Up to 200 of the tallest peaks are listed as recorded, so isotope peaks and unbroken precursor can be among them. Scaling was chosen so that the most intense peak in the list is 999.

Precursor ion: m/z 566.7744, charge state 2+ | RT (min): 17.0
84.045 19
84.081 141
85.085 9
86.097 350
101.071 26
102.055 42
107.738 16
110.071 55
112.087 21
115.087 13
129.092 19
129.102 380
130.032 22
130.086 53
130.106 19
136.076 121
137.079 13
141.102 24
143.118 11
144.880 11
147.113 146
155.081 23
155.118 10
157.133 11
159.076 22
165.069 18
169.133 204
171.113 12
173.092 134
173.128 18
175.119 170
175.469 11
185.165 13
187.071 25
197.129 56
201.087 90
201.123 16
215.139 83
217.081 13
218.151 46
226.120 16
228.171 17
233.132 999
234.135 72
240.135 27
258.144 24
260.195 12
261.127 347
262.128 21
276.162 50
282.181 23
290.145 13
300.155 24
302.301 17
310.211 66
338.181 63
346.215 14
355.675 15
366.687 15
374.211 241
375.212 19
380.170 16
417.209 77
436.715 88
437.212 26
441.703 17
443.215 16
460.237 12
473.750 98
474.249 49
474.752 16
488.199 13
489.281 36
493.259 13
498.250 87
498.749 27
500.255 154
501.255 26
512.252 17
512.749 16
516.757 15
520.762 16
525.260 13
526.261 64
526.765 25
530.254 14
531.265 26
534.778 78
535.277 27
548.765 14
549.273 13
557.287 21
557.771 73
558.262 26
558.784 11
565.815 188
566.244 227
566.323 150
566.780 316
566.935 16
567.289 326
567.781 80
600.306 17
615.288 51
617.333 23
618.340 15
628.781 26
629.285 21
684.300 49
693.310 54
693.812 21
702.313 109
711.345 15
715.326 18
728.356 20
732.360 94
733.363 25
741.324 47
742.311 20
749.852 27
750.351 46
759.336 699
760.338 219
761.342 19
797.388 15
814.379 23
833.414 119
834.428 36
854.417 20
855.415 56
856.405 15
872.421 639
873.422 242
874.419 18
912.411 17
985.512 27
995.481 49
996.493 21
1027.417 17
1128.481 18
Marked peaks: 86.10 = Imm-L/I, 110.07 = Imm-H, 112.09 = Imm-R-17, 143.12 = int. LG-28, 171.11 = int. LG, 175.12 = y1, 197.13 = b2-64, 233.13 = a2, 234.14 = a2 iso1, 240.14 = int. LGS-18, 258.14 = int. LGS, 261.13 = b2, 262.13 = b2 iso1, 276.16 = y2, 310.21 = b3-64, 346.22 = a3, 374.21 = b3, 375.21 = b3 iso1, 380.17 = y7^2+, 436.72 = y8^2+, 493.26 = y9^2+, 500.26 = y4, 501.26 = y4 iso1, 534.78 = p-64^2+, 535.28 = p-64^2+ iso1, 557.77 = p-18^2+, 558.26 = p-17^2+, 615.29 = y5, 684.30 = y6-18, 702.31 = y6, 741.32 = y7-18, 742.31 = y7-17, 759.34 = y7, 760.34 = y7 iso1, 761.34 = y7 iso2, 854.42 = y8-18, 872.42 = y8, 873.42 = y8 iso1, 874.42 = y8 iso2, 985.51 = y9
Candidate: M[Oxidation]ILGSDSHTR [99%]
Molecular formula: C45H77N15O17S | Monoisotopic mass: 1131.5343 Da | Share of listed intensity explained: 52% | Cleavages seen: 8 of 9 | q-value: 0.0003 | Protein: Uncharacterized protein YbhJ (ybhJ, P75764) | Protein positions: 144-153 | Protein's organism: Escherichia coli | Stretches of unproven order: S7-H8

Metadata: The protease here was trypsin.